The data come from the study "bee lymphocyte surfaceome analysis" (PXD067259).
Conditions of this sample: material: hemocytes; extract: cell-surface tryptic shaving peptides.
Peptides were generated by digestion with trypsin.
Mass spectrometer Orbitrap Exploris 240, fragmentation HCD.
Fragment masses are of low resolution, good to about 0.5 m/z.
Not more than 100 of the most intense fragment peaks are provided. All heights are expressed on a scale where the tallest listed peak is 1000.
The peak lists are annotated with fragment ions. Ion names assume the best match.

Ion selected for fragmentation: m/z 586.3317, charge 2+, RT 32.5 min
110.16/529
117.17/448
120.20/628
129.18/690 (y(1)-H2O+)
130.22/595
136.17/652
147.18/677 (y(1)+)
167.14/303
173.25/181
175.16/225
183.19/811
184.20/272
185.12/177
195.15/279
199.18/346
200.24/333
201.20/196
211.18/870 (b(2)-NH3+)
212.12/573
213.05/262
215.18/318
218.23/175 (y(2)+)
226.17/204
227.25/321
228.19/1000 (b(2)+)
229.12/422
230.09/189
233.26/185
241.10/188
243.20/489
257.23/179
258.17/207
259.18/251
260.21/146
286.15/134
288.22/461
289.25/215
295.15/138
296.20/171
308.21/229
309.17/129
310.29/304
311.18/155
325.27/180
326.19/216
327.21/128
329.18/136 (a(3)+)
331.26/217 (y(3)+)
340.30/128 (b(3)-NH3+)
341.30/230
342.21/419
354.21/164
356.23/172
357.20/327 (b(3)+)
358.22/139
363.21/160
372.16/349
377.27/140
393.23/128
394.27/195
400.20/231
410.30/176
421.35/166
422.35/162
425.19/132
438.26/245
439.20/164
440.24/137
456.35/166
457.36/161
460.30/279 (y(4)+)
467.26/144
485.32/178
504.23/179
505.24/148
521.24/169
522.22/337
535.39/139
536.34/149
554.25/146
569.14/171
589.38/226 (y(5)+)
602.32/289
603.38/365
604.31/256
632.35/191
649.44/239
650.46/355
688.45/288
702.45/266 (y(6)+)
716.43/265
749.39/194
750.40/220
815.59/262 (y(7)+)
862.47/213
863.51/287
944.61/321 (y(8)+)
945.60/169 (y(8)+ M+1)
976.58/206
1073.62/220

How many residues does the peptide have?
10 residues long.

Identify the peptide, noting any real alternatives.
VQELIEELAK
P(correct): 99%

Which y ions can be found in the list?
y1, y2, y3, y4, y5, y6, y7 and y8.

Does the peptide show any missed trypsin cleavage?
None present.

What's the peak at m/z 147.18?
m/z: 147.18 | Ion: y(1)+ | Description: the last residue (K), charge 1+